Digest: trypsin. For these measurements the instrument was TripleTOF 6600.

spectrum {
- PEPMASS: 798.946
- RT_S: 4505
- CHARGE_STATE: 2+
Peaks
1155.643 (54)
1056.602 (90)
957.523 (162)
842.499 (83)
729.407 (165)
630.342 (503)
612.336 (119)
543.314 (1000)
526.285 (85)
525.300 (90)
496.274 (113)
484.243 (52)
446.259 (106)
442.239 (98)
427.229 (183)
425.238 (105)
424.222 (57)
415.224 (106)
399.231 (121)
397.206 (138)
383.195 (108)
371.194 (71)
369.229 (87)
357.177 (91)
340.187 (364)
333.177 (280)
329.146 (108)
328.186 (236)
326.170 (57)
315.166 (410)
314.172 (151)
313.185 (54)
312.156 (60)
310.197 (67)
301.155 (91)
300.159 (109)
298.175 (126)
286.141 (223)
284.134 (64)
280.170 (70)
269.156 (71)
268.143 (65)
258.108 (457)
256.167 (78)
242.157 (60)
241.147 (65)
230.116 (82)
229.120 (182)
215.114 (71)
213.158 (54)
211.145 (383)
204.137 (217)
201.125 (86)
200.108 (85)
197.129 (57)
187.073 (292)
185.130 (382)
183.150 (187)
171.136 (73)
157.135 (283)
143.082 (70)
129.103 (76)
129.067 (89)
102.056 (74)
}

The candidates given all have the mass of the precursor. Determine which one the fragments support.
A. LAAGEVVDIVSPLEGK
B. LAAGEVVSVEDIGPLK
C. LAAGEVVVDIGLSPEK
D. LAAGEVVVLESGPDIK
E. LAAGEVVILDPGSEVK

A fits best. Totals of matched b and y ions: 13 for A, 6 for B, 7 for C, 6 for D and 6 for E.

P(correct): 99%
Labelled peaks: 102.056: Imm-E | 129.067: AG internal | 129.103: y1-18 | 143.082: AA internal | 157.135: a2 | 183.150: PL-28 internal | 185.130: b2 | 201.125: EV-28 internal | 204.137: y2 | 211.145: PL internal | 213.158: IV internal | 229.120: EV internal | 256.167: b3 | 258.108: AGE internal | 286.141: GEV internal | 298.175: SPL internal | 313.185: b4 | 314.172: VVD internal | 315.166: y3-18 | 328.186: EVV internal | 329.146: AAGE internal | 333.177: y3 | 340.187: PLE internal | 357.177: AGEV internal | 397.206: PLEG internal | 424.222: b5-18 | 446.259: y4 | 525.300: y5-18 | 526.285: y5-17 | 543.314: y5 | 612.336: y6-18 | 630.342: y6 | 729.407: y7 | 842.499: y8 | 957.523: y9 | 1056.602: y10 | 1155.643: y11